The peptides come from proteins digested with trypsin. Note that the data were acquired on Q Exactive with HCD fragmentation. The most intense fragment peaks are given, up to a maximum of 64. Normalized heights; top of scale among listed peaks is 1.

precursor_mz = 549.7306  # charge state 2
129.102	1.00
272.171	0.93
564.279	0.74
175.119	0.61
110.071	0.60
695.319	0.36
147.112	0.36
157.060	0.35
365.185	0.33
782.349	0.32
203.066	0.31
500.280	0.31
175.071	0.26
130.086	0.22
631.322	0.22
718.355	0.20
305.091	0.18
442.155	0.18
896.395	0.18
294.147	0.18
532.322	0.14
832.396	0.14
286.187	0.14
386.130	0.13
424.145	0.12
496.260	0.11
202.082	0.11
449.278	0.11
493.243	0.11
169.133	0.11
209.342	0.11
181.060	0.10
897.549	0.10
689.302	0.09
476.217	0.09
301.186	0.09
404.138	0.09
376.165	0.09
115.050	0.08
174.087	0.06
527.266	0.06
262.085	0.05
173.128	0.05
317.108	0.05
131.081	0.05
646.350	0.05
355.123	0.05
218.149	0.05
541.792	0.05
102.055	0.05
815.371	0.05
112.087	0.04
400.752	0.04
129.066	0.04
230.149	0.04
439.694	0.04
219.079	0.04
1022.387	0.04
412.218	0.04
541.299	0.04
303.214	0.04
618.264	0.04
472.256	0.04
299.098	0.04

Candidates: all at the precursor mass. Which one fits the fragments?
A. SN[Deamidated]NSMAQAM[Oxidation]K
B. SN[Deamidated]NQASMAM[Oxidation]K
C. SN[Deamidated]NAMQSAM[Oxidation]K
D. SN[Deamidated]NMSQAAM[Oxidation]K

Pick A, SN[Deamidated]NSMAQAM[Oxidation]K.

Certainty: secure, 99%
Ions assigned:
129.102 y(1)-H2O
130.086 y(1)-NH3
147.112 y(1)
175.071 a(2)
203.066 b(2)
230.149 y(2)-CH4SO
294.147 y(2)
299.098 b(3)-H2O
301.186 y(3)-CH4SO
317.108 b(3)
365.185 y(3)
386.130 b(4)-H2O
404.138 b(4)
439.694 y(8)-H2O++
476.217 y(4)-NH3
493.243 y(4)
500.280 y(5)-CH4SO
564.279 y(5)
631.322 y(6)-CH4SO
695.319 y(6)
718.355 y(7)-CH4SO
782.349 y(7)
832.396 y(8)-CH4SO
896.395 y(8)